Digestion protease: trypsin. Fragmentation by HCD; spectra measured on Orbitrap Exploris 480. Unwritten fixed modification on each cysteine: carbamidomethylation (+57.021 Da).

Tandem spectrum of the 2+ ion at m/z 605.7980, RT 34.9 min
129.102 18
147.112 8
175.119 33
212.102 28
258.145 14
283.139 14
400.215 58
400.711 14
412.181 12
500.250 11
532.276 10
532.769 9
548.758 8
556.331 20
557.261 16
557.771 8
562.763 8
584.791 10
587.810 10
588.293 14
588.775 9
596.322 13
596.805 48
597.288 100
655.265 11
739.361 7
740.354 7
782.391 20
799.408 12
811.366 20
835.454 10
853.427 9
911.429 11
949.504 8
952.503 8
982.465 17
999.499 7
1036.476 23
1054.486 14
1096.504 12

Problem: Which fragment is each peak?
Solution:
* 175.12 = y1
* 556.33 = y4
* 799.41 = y7
* 400.22 = y7^2
* 999.50 = y9
* 500.25 = y9^2
* 212.10 = b2
* 283.14 = b3
* 412.18 = b4
* 655.27 = b7
* 811.37 = b8
* 1036.48 = b10
* 782.39 = y7-NH3
* 911.43 = y8-NH3
* 982.47 = y9-NH3
* 1096.50 = y10-NH3
* 548.76 = y10-NH3^2
* 597.29 = prec-NH3^2

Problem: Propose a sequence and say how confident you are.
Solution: PNAEGGERPQR (99%)